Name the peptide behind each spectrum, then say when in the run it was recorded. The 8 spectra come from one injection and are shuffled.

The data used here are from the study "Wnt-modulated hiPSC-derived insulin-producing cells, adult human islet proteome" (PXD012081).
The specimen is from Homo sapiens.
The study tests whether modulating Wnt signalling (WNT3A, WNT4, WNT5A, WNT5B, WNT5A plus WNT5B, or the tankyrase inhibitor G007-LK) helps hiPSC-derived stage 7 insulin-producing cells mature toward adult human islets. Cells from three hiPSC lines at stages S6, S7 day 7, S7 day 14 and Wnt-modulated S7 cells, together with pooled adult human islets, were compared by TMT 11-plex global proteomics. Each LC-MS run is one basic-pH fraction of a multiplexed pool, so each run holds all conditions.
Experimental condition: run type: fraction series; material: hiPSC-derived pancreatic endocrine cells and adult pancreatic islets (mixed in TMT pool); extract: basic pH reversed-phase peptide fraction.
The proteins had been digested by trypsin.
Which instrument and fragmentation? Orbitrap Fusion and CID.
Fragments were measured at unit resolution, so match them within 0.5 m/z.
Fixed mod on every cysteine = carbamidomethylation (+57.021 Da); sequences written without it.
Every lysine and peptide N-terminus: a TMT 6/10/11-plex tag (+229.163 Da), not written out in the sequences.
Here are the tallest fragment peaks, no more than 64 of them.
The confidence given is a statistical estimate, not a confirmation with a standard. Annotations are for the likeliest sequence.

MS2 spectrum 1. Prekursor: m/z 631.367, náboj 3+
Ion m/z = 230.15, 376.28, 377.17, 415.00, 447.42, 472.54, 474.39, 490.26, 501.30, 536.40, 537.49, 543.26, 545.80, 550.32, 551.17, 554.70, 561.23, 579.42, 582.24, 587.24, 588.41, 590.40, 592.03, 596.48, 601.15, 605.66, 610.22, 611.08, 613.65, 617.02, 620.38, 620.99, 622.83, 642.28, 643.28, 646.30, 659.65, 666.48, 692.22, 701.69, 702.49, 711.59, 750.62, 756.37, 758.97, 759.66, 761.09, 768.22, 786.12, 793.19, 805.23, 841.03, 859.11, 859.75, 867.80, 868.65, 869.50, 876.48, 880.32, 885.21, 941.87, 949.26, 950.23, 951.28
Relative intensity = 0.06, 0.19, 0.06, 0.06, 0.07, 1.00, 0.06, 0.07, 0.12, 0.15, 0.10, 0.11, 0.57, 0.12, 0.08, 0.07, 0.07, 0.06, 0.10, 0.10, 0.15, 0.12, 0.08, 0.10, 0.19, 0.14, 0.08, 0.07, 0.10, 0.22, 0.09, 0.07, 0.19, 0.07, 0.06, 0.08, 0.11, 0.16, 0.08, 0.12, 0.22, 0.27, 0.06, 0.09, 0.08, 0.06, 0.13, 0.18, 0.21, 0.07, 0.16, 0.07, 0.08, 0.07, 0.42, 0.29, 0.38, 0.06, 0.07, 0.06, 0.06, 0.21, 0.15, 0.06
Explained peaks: {"490.26": "y4", "561.23": "y5 +A", "692.22": "y6 +M", "711.59": "y11(2+)", "768.22": "y12(2+) +I", "415.00": "b3(2+) +QIK", "472.54": "b4(2+) +D", "550.32": "b6(2+) +GV", "601.15": "b7(2+) +T", "666.48": "b8(2+) +M", "750.62": "b10(2+) +AP", "786.12": "b11(2+) +A", "859.75": "b12(2+) +F", "376.28": "y3-NH3", "543.26": "y5-H2O", "377.17": "y3-NH3+i"}
Sequence: QIKDGVTMAPAFR, probability 99%
RT (min): 87.9

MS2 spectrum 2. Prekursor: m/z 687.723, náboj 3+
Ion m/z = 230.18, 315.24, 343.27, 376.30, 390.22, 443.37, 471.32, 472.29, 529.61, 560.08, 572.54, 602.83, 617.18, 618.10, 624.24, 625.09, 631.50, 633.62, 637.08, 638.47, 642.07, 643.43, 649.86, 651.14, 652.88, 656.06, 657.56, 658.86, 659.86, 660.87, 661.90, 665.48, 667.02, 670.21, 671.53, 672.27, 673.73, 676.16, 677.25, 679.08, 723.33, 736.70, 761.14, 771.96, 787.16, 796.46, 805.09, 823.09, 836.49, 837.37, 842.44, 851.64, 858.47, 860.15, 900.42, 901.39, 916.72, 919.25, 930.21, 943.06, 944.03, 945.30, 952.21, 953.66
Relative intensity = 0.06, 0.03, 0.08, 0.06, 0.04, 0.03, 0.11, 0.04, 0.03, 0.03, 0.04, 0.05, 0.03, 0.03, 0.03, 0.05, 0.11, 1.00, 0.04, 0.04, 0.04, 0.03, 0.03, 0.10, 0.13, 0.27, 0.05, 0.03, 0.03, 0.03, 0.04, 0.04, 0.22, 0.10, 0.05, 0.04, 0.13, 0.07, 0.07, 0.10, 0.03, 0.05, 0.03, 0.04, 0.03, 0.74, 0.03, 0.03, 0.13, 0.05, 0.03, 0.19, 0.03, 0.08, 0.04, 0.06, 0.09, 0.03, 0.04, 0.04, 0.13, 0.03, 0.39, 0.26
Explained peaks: {"390.22": "y3 +QSR", "633.62": "y9(2+)", "860.15": "y13(2+)", "343.27": "b1 +L", "471.32": "b2 +Q", "796.46": "b5 +PLD", "651.14": "b7(2+) +FK", "836.49": "b11(2+)", "944.03": "b13(2+) +QS", "315.24": "a1", "443.37": "a2", "472.29": "b2+i"}
Sequence: LQPLDFKGNAEQSR, probability 99%
RT (min): 88.4

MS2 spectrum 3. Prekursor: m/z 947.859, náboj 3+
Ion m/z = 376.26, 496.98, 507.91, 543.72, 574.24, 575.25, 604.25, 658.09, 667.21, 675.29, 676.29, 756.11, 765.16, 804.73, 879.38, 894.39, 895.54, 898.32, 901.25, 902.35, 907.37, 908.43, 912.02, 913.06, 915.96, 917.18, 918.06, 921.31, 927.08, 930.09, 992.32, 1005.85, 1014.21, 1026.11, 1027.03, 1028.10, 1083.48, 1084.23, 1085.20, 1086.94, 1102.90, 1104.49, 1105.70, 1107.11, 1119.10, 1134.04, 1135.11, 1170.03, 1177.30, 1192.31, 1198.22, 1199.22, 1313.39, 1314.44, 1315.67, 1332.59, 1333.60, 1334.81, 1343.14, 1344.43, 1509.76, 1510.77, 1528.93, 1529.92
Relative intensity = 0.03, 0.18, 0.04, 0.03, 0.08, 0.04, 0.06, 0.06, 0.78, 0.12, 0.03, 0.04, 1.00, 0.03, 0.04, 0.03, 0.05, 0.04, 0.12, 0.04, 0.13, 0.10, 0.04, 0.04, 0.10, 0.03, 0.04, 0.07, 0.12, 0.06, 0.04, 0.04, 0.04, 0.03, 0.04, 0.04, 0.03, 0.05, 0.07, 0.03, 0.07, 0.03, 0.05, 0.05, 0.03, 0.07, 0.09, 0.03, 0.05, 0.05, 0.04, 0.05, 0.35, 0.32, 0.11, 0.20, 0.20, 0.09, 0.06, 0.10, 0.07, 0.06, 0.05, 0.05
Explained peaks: {"376.26": "y1 +K", "921.31": "y4 +STK", "496.98": "y5(2+) +A", "1332.59": "y8 +PQD", "667.21": "y8(2+)", "1528.93": "y10 +PV", "765.16": "y10(2+)", "1084.23": "y16(2+)", "604.25": "b4", "675.29": "b5 +A", "901.25": "b7 +PE", "1014.21": "b8 +L", "1313.39": "b11 +ALD", "1509.76": "b13 +PV", "676.29": "b5+i", "902.35": "b7+i", "1314.44": "b11+i", "1333.60": "y8+i", "1529.92": "y10+i"}
Sequence: MGGEAPELALDPVPQDASTKK, probability 99%
RT (min): 129.7

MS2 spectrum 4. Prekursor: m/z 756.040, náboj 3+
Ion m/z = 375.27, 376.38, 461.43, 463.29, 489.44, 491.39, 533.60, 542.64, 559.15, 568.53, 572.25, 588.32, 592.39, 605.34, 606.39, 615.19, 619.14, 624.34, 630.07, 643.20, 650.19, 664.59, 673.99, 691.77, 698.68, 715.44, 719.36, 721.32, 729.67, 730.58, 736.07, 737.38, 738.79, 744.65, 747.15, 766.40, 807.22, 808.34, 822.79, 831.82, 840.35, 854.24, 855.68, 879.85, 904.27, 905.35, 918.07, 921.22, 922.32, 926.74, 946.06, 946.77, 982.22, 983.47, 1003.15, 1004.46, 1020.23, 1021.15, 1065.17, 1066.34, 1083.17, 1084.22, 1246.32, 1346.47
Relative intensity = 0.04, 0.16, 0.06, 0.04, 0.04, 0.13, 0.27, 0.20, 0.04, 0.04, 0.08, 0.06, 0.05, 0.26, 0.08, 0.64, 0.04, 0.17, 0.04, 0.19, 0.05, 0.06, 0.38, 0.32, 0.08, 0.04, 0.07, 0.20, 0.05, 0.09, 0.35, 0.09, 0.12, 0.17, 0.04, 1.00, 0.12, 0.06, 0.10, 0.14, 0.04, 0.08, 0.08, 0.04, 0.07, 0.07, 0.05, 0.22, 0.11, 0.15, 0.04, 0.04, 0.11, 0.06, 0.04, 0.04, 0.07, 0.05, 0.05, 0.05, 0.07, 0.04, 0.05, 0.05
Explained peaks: {"376.38": "y1 +K", "491.39": "y2 +D", "605.34": "y3 +N", "736.07": "y4 +M", "807.22": "y5 +A", "921.22": "y6 +N", "643.20": "y9(2+) +TYV", "854.24": "b5", "982.22": "b6 +Q", "542.64": "b7(2+) +T", "730.58": "b10(2+) +YVN", "831.82": "b12(2+) +AM", "946.06": "b14(2+) +ND", "588.32": "y3-NH3", "719.36": "y4-NH3", "615.19": "b8-H2O(2+)", "721.32": "b10-H2O(2+)", "822.79": "b12-H2O(2+) or b12-NH3(2+)", "606.39": "y3+i", "808.34": "y5+i", "922.32": "y6+i"}
Sequence: CMAVYQTYVNAMNDK, probability 99%
RT (min): 135.2

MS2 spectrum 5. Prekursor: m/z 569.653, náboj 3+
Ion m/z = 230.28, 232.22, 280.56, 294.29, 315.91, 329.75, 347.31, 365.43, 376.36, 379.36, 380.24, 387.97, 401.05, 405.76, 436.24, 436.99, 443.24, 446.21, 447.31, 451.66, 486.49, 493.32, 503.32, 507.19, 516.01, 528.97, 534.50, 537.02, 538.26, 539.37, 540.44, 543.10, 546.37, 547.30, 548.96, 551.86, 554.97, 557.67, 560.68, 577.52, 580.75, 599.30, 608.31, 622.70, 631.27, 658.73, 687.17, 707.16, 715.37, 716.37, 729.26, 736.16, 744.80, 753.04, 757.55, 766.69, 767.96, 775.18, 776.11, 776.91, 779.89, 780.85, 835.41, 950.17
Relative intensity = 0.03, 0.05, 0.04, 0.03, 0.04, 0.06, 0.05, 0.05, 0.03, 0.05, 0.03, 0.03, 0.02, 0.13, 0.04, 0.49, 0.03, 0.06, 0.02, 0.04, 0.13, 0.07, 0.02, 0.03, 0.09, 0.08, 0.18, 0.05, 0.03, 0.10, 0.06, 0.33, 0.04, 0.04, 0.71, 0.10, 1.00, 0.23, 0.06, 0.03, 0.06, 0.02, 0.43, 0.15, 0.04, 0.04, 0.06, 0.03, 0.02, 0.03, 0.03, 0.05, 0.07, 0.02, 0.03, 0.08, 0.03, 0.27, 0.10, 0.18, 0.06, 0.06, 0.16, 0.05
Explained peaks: {"835.41": "y6", "757.55": "b3 +KAV", "436.99": "b4(2+) +D", "486.49": "b5(2+) +V", "543.10": "b6(2+) +L", "622.70": "b7(2+) +C", "551.86": "y9-H2O(2+)"}
Sequence: KAVDVLCQCR, probability 99%
RT (min): 49.2

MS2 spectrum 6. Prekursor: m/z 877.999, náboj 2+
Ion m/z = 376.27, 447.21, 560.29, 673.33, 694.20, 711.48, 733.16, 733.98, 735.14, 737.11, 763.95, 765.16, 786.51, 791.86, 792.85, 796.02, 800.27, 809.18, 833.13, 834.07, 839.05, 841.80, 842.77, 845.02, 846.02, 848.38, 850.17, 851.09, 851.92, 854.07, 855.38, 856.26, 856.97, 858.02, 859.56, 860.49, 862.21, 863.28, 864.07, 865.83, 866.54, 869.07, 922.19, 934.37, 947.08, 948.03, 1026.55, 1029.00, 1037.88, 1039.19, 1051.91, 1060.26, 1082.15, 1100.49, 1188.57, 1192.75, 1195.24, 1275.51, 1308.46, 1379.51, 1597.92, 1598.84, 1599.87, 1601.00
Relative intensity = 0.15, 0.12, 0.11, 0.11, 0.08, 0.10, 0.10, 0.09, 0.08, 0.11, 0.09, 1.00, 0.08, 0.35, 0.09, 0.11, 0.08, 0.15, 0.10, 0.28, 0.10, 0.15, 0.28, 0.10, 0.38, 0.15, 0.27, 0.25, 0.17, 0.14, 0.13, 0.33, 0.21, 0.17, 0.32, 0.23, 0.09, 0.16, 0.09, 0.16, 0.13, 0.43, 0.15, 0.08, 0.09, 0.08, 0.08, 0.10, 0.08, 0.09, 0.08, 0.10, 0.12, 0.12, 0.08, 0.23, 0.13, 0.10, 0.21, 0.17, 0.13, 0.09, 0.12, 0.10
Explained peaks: {"447.21": "y2 +AK", "560.29": "y3 +L", "673.33": "y4 +L", "1188.57": "y8", "1275.51": "y9 +S", "809.18": "b5", "922.19": "b6 +L", "1308.46": "b9 +CLL", "1379.51": "b10 +A", "869.07": "prec-H2O(2+)"}
Sequence: SYSQNLCLLAK, probability 99%
RT (min): 107.9

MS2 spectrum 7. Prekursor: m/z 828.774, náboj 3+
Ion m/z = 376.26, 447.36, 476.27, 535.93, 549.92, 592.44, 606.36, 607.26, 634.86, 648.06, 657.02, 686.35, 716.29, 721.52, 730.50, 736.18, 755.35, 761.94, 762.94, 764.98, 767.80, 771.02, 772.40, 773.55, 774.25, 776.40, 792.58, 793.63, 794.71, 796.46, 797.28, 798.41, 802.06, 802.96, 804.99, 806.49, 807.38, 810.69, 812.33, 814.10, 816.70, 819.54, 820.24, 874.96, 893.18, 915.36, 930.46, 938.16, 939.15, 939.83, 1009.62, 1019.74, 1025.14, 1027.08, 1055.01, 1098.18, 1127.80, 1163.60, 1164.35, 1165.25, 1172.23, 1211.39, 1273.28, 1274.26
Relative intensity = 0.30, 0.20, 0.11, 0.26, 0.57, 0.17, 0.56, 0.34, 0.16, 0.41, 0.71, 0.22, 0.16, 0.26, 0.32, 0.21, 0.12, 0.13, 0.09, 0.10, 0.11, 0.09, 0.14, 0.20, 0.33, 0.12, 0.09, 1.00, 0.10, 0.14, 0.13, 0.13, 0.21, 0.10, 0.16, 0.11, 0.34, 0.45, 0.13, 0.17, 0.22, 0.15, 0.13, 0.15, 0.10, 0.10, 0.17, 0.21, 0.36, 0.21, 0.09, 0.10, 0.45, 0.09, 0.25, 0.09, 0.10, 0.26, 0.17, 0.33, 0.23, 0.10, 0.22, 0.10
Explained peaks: {"376.26": "y1 +K", "736.18": "y4 +ECA", "938.16": "y6 +DS", "1025.14": "y7 +S", "1172.23": "y8 +F", "1273.28": "y9 +T", "476.27": "b5(2+)", "1098.18": "b6 +F", "549.92": "b6(2+)", "1211.39": "b7 +I", "606.36": "b7(2+)", "657.02": "b8(2+) +T", "730.50": "b9(2+) +F", "774.25": "b10(2+) +S", "874.96": "b12(2+) +DS", "939.15": "b13(2+) +E", "1019.74": "b14(2+) +C", "1055.01": "b15(2+) +A", "930.46": "b13-H2O(2+)", "1274.26": "y9+i"}
Sequence: SKGYGFITFSDSECAK, probability 99%
RT (min): 108.9

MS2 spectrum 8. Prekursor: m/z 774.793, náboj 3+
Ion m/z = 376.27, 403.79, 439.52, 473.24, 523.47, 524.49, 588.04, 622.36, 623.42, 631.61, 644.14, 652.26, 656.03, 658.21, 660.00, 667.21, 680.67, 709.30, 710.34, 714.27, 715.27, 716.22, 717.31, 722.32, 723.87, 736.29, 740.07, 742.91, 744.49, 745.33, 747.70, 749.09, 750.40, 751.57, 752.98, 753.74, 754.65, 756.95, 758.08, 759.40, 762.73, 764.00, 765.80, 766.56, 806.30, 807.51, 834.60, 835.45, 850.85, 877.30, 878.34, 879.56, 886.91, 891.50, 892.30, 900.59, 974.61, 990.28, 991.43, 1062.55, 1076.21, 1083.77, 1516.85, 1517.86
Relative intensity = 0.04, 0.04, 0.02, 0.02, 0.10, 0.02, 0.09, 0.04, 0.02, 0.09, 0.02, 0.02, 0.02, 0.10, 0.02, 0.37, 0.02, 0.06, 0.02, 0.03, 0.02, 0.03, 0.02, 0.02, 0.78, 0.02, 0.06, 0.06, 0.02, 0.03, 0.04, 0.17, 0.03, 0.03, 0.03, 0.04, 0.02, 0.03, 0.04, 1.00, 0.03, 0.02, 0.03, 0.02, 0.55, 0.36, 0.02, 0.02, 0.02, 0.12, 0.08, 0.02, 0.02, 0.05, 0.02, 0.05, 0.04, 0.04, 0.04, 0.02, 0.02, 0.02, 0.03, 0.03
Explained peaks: {"376.27": "y1 +K", "709.30": "y4 +SVF", "806.30": "y5 +P", "403.79": "y5(2+)", "877.30": "y6 +A", "588.04": "b8(2+)", "631.61": "b9(2+) +S", "667.21": "b10(2+) +A", "723.87": "b11(2+) +L", "1516.85": "b12 +A", "759.40": "b12(2+)", "900.59": "b15(2+) +PSV", "714.27": "b11-H2O(2+)", "891.50": "b15-H2O(2+)", "523.47": "b7(2+) or y2", "658.21": "b10-NH3(2+) or b10-H2O(2+)", "710.34": "y4+i", "878.34": "y6+i", "1517.86": "b12+i"}
Sequence: KTTAAGGESALAPSVFK, probability 99%
RT (min): 94.5